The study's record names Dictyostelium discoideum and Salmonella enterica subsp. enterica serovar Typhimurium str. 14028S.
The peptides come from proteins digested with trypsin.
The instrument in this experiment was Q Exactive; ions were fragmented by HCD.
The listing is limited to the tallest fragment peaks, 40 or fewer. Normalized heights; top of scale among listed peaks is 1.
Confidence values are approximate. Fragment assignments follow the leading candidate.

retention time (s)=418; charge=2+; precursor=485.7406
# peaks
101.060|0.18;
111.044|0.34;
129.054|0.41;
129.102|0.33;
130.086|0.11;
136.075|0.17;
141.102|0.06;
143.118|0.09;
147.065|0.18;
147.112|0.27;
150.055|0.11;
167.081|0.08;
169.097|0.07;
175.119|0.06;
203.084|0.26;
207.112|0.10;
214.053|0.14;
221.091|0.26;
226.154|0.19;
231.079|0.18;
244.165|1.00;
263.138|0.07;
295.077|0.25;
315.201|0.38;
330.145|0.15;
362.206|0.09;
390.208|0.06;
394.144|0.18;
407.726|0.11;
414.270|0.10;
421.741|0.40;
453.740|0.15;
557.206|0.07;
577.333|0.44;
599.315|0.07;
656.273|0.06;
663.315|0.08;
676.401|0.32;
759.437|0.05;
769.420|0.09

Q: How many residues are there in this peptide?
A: A total of 8 residues.

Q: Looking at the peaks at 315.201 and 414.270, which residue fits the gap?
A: The observed gap, 99.069, agrees with the residue mass of valine (V), 99.068.

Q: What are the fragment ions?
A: 147.112 = y1 +K | 244.165 = y2 +P | 315.201 = y3 +A | 414.270 = y4 +V | 577.333 = y5 +Y | 676.401 = y6 +V | 295.077 = b2 +M(+15.99)M(+15.99) | 394.144 = b3 +V | 557.206 = b4 +Y | 656.273 = b5 +V | 129.102 = y1-H2O | 130.086 = y1-NH3 | 226.154 = y2-H2O | 759.437 = y7-CH4SO | 231.079 = b2-CH4SO | 330.145 = b3-CH4SO | 663.315 = b6-CH4SO | 453.740 = parent-CH4SO^2+ | 141.102 = AP-CO internal | 169.097 = AP internal | 263.138 = VY internal | 362.206 = VYV internal | 136.075 = immonium Y

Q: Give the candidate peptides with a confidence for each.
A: M(+15.99)M(+15.99)VYVAPK
Match confidence: 99%

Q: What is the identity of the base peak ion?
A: The m/z 244.165 peak is y2, meaning the last 2 residues (PK), charge 1+.